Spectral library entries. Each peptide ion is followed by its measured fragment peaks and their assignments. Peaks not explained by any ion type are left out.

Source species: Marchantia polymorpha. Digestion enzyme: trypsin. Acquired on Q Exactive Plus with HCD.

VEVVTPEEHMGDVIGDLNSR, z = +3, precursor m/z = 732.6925
102.055	63	Imm-E
171.149	103	internal-VV-CO
175.119	56	y1
199.144	100	internal-VV
201.123	562	a2
227.102	36	internal-PE
229.118	999	b2
300.190	61	a3
328.186	324	b3
356.143	58	internal-PEE
429.236	45	internal-EVVT
489.277	166	y4
493.204	35	internal-PEEH
624.246	53	internal-PEEHM
657.315	145	y12^2
661.325	224	y6
721.834	79	y13^2
774.410	138	y7
786.358	42	y14^2
825.876	40	y15-H2O^2
834.885	761	y15^2
873.479	98	y8
876.403	50	y16-H2O^2
885.408	576	y16^2
925.933	49	y17-H2O^2
934.941	206	y17^2
975.466	39	y18-H2O^2
984.478	261	y18^2
1045.525	239	y10
1048.989	42	y19^2
1176.572	150	y11
1313.625	103	y12
1668.760	47	y15
Certainty: confident, 99%

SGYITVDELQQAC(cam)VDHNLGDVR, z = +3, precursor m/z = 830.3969
110.072	37	Imm-H
136.076	999	Imm-Y
173.128	91	internal-TV-CO
175.119	176	y1
187.144	36	internal-IT-CO
201.123	79	internal-TV
215.138	82	internal-IT
242.151	43	internal-LQ
243.134	35	internal-EL
245.076	77	internal-DE
274.187	537	y2
308.123	619	b3
393.212	65	a4
421.210	63	b4
446.238	66	y4
504.244	75	b5-H2O
522.258	56	b5
603.316	37	b6-H2O
673.366	67	y6
692.322	71	y12^2
747.844	107	y13-NH3^2
810.417	99	y7
812.888	96	y14^2
868.910	36	y15-NH3^2
877.417	97	y15^2
925.443	92	y8
934.932	345	y16^2
975.964	40	y17-NH3^2
984.466	204	y17^2
1024.511	47	y9
1025.990	47	y18-H2O^2
1026.475	80	y18-NH3^2
1034.989	447	y18^2
1091.539	77	y19^2
1184.542	90	y10
1255.577	119	y11
1383.642	67	y12
1511.681	38	y13
Certainty: confident, 99%

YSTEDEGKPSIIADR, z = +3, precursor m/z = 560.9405
102.055	61	Imm-E
136.075	999	Imm-Y
175.118	211	y1
185.092	45	internal-PS
186.123	174	internal-GK
189.087	36	internal-ST
203.102	60	internal-TE-CO
213.086	39	internal-TE-H2O
223.107	284	a2
231.096	47	internal-TE
233.091	56	b2-H2O
245.076	53	internal-ED
251.102	126	b2
302.098	29	internal-DEG
334.140	51	b3-H2O
346.122	52	internal-TED
361.182	82	y3
386.221	116	y7^2
474.267	119	y4
534.297	45	y10-H2O^2
543.299	43	y10^2
587.351	39	y5
600.813	151	y11^2
656.327	51	y12-H2O^2
665.334	105	y12^2
674.381	76	y6
715.857	237	y13^2
750.361	43	y14-H2O^2
759.372	270	y14^2
771.434	755	y7
956.544	74	y9
Certainty: confident, 99%

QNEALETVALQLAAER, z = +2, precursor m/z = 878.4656
101.071	149	a1
102.055	72	Imm-E
175.119	287	y1
185.128	62	internal-AL
201.087	53	internal-EA
225.098	128	b2-H2O
226.081	243	b2-NH3
243.109	310	b2
243.133	67	internal-LE
244.091	101	internal-NE
304.162	82	y2
314.170	51	internal-EAL
315.129	105	internal-NEA
354.139	161	b3-H2O
355.123	392	b3-NH3
372.150	315	b3
375.197	202	y3
425.176	206	b4-H2O
426.160	765	b4-NH3
428.212	75	internal-NEAL
443.186	216	b4
446.234	226	y4
528.274	55	a5
538.261	74	b5-H2O
539.245	240	b5-NH3
556.270	92	b5
559.320	219	y5
667.300	67	b6-H2O
668.291	79	b6-NH3
685.313	63	b6
687.376	338	y6
768.346	59	b7-H2O
769.339	52	b7-NH3
800.461	415	y7
867.411	54	b8-H2O
868.410	55	b8-NH3
869.458	659	precursor-H2O^2
871.497	999	y8
939.444	50	b9-NH3
970.567	485	y9
1071.612	838	y10
1182.646	76	y11-H2O
1183.622	52	y11-NH3
1200.655	933	y11
1313.739	489	y12
1384.781	333	y13
1513.815	152	y14
Certainty: confident, 99%